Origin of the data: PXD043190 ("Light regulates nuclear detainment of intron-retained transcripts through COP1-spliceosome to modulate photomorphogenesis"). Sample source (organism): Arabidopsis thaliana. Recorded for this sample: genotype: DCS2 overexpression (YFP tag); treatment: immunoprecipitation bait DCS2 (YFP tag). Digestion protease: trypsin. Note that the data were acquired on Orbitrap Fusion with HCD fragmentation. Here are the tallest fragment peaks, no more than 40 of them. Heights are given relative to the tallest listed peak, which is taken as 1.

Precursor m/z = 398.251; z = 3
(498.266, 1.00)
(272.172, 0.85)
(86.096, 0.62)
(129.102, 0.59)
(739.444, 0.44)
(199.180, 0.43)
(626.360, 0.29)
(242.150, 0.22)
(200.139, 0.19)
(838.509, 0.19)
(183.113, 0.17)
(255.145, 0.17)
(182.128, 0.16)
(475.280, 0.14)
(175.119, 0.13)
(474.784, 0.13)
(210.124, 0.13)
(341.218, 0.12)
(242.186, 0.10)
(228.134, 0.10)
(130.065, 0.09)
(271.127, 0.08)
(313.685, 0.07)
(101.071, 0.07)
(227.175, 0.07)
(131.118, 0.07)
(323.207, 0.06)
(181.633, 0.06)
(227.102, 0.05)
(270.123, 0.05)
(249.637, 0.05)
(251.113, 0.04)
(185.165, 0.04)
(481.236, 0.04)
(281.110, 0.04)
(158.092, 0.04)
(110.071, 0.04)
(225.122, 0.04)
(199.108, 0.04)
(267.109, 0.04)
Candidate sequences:
1) LLQVLKPEPR	0.99
Mods: none | Monoisotopic mass: 1191.7339 Da | Share of listed intensity explained: 76% | Bond coverage: 7 of 9 | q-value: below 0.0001 | Measured neutral mass: 1191.731 Da
Peaks accounted for:
ion	m/z
immonium L/I	86.10
immonium Q	101.07
y1-NH3	158.09
y1	175.12
internal PE-CO	199.11
a2	199.18
internal QV-CO	200.14
internal PE	227.10
b2	227.18
internal QV	228.13
internal LQ	242.15
internal LK	242.19
y4^2	249.64
y2-NH3	255.15
y2	272.17
y5^2	313.69
internal LQV	341.22
y8-H2O^2	474.78
y8-NH3^2	475.28
y4-NH3	481.24
y4	498.27
y5	626.36
y6	739.44
y7	838.51